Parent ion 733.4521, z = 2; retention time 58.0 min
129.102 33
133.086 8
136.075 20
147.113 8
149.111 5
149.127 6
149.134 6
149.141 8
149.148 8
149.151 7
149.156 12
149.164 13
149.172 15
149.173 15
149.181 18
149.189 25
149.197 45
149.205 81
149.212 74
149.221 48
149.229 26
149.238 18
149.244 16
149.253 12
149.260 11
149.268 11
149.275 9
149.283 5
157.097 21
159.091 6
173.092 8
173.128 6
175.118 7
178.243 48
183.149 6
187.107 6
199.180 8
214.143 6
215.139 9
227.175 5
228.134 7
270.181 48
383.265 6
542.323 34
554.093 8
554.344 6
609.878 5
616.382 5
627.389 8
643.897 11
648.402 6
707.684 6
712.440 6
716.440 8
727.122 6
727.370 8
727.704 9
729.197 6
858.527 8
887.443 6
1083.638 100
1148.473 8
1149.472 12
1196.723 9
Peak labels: 147.113 = y1 +K, 858.527 = y8, 1083.638 = y10 +PQ, 542.323 = y10^2, 1196.723 = y11 +I, 157.097 = b1 +[Carbamyl]-I, 270.181 = b2 +I, 383.265 = b3 +I, 129.102 = a1
Candidate: [Carbamyl]-IIIPQDVGLTILK
How sure: 40%

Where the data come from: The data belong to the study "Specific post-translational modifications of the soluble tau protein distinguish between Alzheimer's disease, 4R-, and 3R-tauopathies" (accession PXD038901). The sample was prepared from Homo sapiens. Conditions of this sample: material: post mortem brain cortex. Proteins were cut into peptides with trypsin. Instrument = Orbitrap Fusion Lumos; fragmentation = HCD.